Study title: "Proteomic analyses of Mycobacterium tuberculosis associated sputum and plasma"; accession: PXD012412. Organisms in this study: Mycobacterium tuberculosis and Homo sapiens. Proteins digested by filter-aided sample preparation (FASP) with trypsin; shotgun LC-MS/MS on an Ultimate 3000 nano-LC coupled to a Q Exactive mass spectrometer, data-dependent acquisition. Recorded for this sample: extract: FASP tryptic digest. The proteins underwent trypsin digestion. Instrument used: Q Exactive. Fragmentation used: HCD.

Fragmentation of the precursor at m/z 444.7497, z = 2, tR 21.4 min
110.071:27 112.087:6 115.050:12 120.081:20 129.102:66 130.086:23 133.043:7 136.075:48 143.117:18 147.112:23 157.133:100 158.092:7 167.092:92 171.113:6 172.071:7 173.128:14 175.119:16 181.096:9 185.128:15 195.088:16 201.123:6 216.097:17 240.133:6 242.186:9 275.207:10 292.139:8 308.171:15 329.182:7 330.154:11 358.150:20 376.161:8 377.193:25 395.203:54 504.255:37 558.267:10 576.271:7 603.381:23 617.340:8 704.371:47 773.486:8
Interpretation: ALSIH(+57.02)YK (leaning, 65%) / anything else (doubtful, 35%)
Measured neutral mass: 887.485 Da
Fragment matches:
110.071 Imm-H
129.102 y1-H2O
130.086 y1-NH3
136.075 Imm-Y
147.112 y1
157.133 a2
185.128 b2
377.193 SIH(+57.02)-H2O internal
395.203 SIH(+57.02) internal
504.255 y3
558.267 SIH(+57.02)Y internal
617.340 y4
704.371 y5